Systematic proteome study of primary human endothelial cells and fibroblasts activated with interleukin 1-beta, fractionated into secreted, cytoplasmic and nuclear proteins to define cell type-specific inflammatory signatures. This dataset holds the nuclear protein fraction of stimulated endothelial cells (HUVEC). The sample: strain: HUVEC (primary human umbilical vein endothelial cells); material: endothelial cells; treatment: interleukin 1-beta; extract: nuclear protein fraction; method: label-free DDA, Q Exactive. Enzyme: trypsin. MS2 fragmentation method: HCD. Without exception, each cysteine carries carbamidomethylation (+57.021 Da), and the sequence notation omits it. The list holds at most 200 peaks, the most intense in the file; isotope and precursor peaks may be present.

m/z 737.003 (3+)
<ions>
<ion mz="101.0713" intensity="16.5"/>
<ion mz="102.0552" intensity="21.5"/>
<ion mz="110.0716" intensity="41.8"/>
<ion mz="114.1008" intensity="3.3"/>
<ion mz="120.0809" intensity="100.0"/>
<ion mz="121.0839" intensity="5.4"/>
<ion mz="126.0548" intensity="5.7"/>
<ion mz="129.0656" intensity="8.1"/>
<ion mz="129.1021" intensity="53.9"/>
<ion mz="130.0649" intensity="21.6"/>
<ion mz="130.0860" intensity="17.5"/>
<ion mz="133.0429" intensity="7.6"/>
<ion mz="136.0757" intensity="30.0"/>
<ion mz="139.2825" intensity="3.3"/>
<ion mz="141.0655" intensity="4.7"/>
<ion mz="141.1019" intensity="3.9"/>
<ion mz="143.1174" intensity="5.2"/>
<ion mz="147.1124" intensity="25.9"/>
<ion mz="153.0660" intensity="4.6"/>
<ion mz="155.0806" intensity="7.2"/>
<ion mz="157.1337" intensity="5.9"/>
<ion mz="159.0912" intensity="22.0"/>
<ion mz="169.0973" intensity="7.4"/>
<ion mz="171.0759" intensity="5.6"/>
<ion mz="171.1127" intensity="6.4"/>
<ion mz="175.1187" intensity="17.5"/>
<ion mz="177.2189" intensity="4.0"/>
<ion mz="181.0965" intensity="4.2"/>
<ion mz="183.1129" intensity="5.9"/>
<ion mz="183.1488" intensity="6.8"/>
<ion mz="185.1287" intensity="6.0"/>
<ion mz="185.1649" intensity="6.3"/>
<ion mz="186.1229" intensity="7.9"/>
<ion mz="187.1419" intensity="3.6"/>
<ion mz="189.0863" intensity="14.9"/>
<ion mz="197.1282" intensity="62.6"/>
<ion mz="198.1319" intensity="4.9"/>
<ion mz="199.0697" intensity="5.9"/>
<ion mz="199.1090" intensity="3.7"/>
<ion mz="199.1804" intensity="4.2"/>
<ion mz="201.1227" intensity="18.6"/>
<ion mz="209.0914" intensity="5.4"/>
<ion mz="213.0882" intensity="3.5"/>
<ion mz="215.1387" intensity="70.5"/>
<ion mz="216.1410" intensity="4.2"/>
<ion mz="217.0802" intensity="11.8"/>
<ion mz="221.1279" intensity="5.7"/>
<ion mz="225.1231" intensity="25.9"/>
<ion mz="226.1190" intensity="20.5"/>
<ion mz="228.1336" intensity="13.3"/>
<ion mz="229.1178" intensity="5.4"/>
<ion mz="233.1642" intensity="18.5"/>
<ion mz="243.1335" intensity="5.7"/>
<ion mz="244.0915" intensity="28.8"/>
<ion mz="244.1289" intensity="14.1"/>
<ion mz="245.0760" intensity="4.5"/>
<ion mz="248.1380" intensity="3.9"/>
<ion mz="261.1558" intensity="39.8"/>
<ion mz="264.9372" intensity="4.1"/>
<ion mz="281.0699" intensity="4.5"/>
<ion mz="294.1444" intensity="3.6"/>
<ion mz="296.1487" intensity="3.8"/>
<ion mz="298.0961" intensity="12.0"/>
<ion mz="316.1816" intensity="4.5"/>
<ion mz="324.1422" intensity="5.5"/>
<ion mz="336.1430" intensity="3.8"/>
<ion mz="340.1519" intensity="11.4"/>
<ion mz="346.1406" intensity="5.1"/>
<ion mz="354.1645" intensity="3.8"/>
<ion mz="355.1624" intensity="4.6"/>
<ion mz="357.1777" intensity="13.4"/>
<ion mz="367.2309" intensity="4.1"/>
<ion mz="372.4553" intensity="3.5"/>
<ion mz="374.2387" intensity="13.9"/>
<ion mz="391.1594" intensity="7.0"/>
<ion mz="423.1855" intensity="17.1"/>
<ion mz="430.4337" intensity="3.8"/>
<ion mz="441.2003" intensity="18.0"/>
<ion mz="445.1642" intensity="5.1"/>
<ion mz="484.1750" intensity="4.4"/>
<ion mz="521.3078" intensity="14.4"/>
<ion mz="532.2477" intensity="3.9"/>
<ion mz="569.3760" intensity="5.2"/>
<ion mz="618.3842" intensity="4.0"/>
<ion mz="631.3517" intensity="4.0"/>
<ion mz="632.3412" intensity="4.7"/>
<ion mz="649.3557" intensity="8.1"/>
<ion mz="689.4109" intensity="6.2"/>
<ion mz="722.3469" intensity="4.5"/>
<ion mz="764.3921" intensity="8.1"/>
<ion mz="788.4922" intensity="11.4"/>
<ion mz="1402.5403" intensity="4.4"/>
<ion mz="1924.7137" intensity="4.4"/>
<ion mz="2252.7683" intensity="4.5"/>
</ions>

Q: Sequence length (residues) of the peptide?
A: Residue count: 17.

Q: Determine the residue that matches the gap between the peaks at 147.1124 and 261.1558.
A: The step is 114.0434; asparagine (N) has residue mass 114.0429 and matches it.

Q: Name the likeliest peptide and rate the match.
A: ELDTFCHWNELDQFINK
Match probability: 99%

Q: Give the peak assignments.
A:
147.1124 → y1
261.1558 → y2
374.2387 → y3
521.3078 → y4
764.3921 → y6
722.3469 → y11++
243.1335 → b2
129.1021 → y1-H2O
130.0860 → y1-NH3
244.1289 → y2-NH3
632.3412 → y5-NH3
225.1231 → b2-H2O
340.1519 → b3-H2O
441.2003 → b4-H2O
102.0552 → a1
215.1387 → a2
189.0863 → internal-DT-CO
199.0697 → internal-DT-H2O
201.1227 → internal-LD-CO
217.0802 → internal-DT
228.1336 → internal-IN
229.1178 → internal-LD
244.0915 → internal-NE
296.1487 → internal-HW-CO
298.0961 → internal-CH
324.1422 → internal-HW
357.1777 → internal-NEL
391.1594 → internal-DQF
445.1642 → internal-FCH
484.1750 → internal-CHW
101.0713 → imm. Q
110.0716 → imm. H
120.0809 → imm. F
133.0429 → imm. C(cam)
159.0912 → imm. W
121.0839 → imm. F M+1
216.1410 → a2 M+1

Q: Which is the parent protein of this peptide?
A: Cell cycle progression protein 1 (CCPG1, Q9ULG6), residues 667 to 683.

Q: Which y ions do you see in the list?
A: y1, y2, y3, y4, y6 and y11.